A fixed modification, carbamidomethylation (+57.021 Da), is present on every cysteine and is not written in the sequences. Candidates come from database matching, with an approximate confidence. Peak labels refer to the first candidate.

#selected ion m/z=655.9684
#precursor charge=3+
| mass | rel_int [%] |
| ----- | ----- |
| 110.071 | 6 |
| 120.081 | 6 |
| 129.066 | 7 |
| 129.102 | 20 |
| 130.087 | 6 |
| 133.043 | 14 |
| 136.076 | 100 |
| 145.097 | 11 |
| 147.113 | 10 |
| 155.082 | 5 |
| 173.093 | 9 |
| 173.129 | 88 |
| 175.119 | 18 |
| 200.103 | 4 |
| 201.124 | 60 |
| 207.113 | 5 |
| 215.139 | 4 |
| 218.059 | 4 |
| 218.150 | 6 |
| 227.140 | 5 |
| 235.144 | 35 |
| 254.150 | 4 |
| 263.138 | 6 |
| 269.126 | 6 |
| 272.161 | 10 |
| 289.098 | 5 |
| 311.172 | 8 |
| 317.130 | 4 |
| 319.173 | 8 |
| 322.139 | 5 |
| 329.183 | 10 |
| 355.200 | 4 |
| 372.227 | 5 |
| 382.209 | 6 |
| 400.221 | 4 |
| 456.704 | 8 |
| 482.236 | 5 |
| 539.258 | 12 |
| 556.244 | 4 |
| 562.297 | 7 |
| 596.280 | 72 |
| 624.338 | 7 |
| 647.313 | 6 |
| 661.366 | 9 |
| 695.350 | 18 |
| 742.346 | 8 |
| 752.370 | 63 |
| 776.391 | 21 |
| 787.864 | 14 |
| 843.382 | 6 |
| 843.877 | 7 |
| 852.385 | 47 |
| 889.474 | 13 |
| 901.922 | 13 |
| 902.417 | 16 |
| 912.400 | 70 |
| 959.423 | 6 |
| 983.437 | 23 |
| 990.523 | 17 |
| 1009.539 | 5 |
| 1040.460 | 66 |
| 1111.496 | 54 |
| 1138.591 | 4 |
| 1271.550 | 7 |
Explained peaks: {"y1+": 175.119, "y6+": 742.346, "y11+": 1271.550, "y13++": 787.864, "y14++": 852.385, "y15++": 901.922, "b2+": 263.138, "b4+": 539.258, "b5+": 695.350, "y14-H2O++": 843.382, "y14-NH3++": 843.877, "a2+": 235.144, "immonium F": 120.081, "immonium C(cam)": 133.043, "immonium Y": 136.076, "y15++ isotope": 902.417}
Sequence: YVEFRPSQGCSPGYYR
Probability correct: 90%
Monoisotopic mass: 1964.8839 Da | Error: -0.3 ppm | Source protein: Isoform 1 of Laminin subunit alpha-3 (LAMA3, Q16787-1) | Species: Homo sapiens | Order not fixed by the main ion series: P6-C10, S11-Y15

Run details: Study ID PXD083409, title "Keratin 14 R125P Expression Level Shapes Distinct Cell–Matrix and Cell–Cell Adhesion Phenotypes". The sample comes from Homo sapiens. Conditions of this sample: material: integrin adhesion complexes from keratinocytes; time: 72 h culture; extract: DTBP-crosslinked integrin adhesion complex isolation, in-gel trypsin digestion. Enzymatic digestion was performed using trypsin. The instrument was Q Exactive HF.